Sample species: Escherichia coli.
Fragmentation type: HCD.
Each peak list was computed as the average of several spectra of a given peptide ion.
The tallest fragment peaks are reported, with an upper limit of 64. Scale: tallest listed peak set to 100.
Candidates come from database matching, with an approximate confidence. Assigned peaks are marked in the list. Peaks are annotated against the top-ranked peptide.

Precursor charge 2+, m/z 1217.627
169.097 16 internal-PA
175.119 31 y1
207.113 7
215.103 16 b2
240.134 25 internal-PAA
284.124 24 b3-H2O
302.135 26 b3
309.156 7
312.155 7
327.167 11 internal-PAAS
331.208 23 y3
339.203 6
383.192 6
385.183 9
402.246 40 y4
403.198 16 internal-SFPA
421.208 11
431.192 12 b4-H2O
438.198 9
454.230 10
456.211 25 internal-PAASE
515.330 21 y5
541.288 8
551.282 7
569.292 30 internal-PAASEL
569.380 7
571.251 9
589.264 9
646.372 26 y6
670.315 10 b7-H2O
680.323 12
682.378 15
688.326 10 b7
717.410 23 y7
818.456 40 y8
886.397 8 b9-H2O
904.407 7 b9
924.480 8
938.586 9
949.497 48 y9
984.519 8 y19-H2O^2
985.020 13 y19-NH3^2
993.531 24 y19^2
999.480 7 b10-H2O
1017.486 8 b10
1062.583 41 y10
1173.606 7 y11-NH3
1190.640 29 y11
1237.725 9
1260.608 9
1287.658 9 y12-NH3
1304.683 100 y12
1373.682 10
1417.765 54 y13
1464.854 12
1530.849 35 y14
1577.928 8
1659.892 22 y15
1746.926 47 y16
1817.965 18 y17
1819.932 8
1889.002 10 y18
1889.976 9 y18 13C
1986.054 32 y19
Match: VDSFPAASELINQLMTAMIAGVR (prob. 0.99)
PTMs: none
Formula: C106H176N28O33S2
Monoisotopic mass: 2433.2396 Da
Share of listed intensity explained: 82%
From protein: tRNA/tmRNA (uracil-C(5))-methyltransferase (trmA, P23003)
Protein positions: 74-96
Taxon: Escherichia coli
Residues whose order the peaks leave open: V1-D2, G21-V22